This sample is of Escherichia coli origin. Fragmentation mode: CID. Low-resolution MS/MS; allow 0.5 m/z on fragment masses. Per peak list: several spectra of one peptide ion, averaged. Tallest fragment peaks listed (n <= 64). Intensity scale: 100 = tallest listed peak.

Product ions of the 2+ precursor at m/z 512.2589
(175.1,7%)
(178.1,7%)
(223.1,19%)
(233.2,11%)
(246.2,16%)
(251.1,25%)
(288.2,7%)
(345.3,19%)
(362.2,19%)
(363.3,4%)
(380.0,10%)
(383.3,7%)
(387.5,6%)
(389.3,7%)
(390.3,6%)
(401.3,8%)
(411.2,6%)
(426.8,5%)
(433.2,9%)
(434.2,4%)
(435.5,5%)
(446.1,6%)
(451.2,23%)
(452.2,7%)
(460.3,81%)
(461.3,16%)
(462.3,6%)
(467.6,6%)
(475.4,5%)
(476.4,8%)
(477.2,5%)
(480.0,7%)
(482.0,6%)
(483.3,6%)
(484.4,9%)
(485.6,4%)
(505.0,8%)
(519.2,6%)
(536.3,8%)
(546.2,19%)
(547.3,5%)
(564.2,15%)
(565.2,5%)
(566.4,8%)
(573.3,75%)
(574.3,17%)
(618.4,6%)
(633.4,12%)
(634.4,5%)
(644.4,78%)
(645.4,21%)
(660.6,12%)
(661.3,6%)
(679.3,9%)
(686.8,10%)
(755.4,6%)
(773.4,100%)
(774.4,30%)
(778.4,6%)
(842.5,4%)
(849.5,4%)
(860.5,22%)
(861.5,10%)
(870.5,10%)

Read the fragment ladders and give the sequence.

Charge 2+ and m/z 512.2589 put the neutral mass of the precursor at 1022.503 Da.

With water plus a proton (19.018) as the starting point, the y ladder from the C-terminus reads:
y1 175.1: +156.1 = R
y2 246.2: +71.1 = A
y3 345.3: +99.1 = V
y4 460.3: +115.0 = D
y5 573.3: +113.0 = L/I
y6 644.4: +71.1 = A
y7 773.4: +129.0 = E
y8 860.5: +87.1 = S
Difference between MH+ and the last y ion: 163.0 = Y

b series read N-terminus first; origin at a proton (1.007):
b2 251.1: +250.1 = possibly C + F, or C + M(+15.99), or H + L/I, or S + Y
b4 451.2: +200.1 = possibly A + E, or C + P, or L/I + S, or T + V
b5 564.2: +113.0 = L/I
b6 679.3: +115.1 = D
b7 778.4: +99.1 = V
b8 849.5: +71.1 = A
Delta (MH+ - H2O - last b): 156.0 = R

Record: peptide YSEALDVAR, matched; mass 1022.503 Da, calculated. The ladders do not distinguish L from I.

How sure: 0.99
Assigned peaks:
y1+: 175.1
y2+: 246.2
y3+: 345.3
y4+: 460.3
y5+: 573.3
y6+: 644.4
y7+: 773.4
y8+: 860.5
b2+: 251.1
b4+: 451.2
b5+: 564.2
b6+: 679.3
b7+: 778.4
b8+: 849.5
y7-H2O+: 755.4
y8-H2O+: 842.5
b2-H2O+: 233.2
b3-H2O+: 362.2
b4-H2O+: 433.2
b5-H2O+: 546.2
b6-H2O+: 661.3
a2+: 223.1
a5+: 536.3
b3-H2O+ isotope: 363.3
b4+ isotope: 452.2
y4+ isotope: 461.3
b5-H2O+ isotope: 547.3
b5+ isotope: 565.2
y5+ isotope: 574.3
y6+ isotope: 645.4
y7+ isotope: 774.4
y8+ isotope: 861.5